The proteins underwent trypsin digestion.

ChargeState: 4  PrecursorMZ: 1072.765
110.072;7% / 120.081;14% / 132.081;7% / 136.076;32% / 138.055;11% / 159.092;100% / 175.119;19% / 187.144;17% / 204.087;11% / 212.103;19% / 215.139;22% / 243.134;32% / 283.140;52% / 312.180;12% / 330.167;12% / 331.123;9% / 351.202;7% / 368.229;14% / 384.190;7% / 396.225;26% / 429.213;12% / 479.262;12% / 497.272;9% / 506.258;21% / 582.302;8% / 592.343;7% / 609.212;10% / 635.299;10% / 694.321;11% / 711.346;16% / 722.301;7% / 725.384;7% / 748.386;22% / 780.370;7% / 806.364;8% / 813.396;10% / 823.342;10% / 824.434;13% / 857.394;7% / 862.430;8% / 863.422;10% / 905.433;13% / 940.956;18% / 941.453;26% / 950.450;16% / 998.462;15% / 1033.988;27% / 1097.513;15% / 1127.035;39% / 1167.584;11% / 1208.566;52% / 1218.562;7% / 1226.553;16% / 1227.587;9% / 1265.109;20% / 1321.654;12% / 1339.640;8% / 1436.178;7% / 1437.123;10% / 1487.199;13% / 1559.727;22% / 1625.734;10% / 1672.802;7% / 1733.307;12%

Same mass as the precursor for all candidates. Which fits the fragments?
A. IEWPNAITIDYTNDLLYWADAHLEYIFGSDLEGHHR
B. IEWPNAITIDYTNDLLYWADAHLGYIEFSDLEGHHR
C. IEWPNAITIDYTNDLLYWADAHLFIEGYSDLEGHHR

B, that is, IEWPNAITIDYTNDLLYWADAHLGYIEFSDLEGHHR. Matched b and y ions by option: 24 for A, 27 for B and 24 for C.

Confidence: 99%
Peak annotations: [(159.09, "Imm-W"), (283.14, "internal PNA"), (1208.57, "y(20)^2"), (1127.04, "y(19)^2"), (243.13, "b(2)"), (136.08, "Imm-Y"), (1033.99, "y(18)^2"), (396.23, "internal PNAI"), (941.45, "y(16)^2 M+1"), (215.14, "a(2)"), (748.39, "y(6)"), (1559.73, "y(13)"), (506.26, "y(4)"), (1265.11, "y(21)^2"), (212.10, "internal PN"), (175.12, "y(1)"), (940.96, "y(16)^2"), (1226.55, "y(10)"), (711.35, "b(6)"), (950.45, "y(8)"), (1097.51, "y(9)"), (998.46, "y(17)^2"), (120.08, "Imm-F"), (824.43, "b(7)"), (905.43, "y(15)^2"), (1321.65, "y(22)^2"), (429.21, "b(3)"), (312.18, "y(2)"), (330.17, "internal TID"), (694.32, "b(6)-NH3"), (1625.73, "y(27)^2"), (863.42, "y(7)"), (635.30, "y(5)"), (497.27, "internal PNAIT"), (331.12, "internal TND"), (1339.64, "y(11)"), (110.07, "Imm-H"), (1436.18, "y(24)^2"), (1672.80, "y(14)"), (780.37, "y(13)^2")]